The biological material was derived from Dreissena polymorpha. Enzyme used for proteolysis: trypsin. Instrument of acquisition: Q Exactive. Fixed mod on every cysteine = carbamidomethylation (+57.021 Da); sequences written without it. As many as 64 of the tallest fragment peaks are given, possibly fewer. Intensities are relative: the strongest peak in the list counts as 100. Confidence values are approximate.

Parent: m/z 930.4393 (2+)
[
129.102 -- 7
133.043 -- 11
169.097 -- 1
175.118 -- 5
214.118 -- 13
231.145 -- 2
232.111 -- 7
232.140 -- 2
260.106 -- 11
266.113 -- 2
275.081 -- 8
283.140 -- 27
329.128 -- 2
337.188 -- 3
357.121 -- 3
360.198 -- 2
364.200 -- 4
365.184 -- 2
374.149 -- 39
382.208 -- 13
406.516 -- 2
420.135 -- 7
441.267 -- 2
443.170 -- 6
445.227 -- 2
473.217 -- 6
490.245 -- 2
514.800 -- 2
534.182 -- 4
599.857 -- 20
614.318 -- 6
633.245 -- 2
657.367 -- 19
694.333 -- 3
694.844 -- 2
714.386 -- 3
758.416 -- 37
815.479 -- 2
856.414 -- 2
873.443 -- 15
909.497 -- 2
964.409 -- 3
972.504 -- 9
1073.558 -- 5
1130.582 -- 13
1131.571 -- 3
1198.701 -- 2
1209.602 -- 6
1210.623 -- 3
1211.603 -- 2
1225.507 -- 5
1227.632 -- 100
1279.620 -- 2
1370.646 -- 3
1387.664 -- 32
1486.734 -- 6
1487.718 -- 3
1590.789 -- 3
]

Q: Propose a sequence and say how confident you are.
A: {"VNCVCPGTVDTPSLQGR": "99%"}

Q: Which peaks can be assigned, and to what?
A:
- immonium C(cam), 133.043
- y_1, 175.118
- b_2, 214.118
- internal CV-CO, 232.111
- y_2, 232.140
- internal CV, 260.106
- internal NC, 275.081
- b_3-NH3, 357.121
- y_3, 360.198
- b_3, 374.149
- internal CVC, 420.135
- b_4, 473.217
- internal NCVC, 534.182
- y_12++, 614.318
- b_5, 633.245
- y_6, 657.367
- y_13++, 694.333
- y_7, 758.416
- y_8-NH3, 856.414
- y_8, 873.443
- y_9, 972.504
- y_10, 1073.558
- y_11, 1130.582
- y_12, 1227.632
- y_13-NH3, 1370.646
- y_13, 1387.664
- y_14, 1486.734

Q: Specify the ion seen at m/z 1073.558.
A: You are looking at y_10 at m/z 1073.558, which corresponds to the last 10 residues (TVDTPSLQGR), charge 1+.